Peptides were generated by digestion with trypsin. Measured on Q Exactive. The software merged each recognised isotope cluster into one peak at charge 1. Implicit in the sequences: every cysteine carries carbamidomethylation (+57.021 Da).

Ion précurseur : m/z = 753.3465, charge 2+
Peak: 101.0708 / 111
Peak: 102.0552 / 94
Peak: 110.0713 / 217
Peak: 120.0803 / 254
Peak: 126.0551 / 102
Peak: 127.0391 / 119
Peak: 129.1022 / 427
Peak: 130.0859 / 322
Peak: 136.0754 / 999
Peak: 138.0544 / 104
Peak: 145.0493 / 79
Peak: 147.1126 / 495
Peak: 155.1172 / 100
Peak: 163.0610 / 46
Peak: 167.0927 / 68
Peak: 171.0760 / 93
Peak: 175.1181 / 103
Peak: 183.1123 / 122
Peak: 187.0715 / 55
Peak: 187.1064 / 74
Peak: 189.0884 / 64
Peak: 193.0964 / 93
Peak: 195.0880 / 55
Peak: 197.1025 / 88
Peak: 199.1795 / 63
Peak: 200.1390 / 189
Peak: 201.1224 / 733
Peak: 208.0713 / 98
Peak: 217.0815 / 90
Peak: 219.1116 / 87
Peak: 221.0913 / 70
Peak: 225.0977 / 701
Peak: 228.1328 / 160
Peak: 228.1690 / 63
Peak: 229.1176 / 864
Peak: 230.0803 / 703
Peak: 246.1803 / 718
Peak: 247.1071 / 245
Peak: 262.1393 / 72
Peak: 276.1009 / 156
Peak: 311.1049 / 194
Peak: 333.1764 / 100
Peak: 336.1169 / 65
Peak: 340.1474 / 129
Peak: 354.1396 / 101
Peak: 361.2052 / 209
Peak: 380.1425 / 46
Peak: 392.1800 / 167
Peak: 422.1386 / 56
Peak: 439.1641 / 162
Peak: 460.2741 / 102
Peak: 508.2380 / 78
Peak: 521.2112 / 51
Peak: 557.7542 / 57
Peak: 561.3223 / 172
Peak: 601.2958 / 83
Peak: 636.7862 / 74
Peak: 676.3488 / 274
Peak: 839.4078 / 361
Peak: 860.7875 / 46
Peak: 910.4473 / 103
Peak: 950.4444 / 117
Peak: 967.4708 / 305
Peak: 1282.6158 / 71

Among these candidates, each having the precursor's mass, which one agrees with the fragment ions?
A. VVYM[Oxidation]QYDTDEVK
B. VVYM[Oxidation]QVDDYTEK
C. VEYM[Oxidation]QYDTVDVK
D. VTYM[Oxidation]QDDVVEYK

Chosen: C (VEYM[Oxidation]QYDTVDVK).

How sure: 99%
Peak assignments: y1 (147.1126), y2 (246.1803), y3 (361.2052), y4 (460.2741), y5 (561.3223), y6 (676.3488), y7 (839.4078), y8 (967.4708), y9++ (557.7542), b2 (229.1176), b3 (392.1800), y1-H2O (129.1022), y1-NH3 (130.0859), y2-H2O (228.1690), y8-NH3 (950.4444), a2 (201.1224), internal DT-CO (189.0884), internal DT (217.0815), internal M[Oxidation]Q (276.1009), internal YM[Oxidation] (311.1049), internal YDT (380.1425), internal YM[Oxidation]Q (439.1641), immonium Q (101.0708), immonium E (102.0552), immonium Y (136.0754)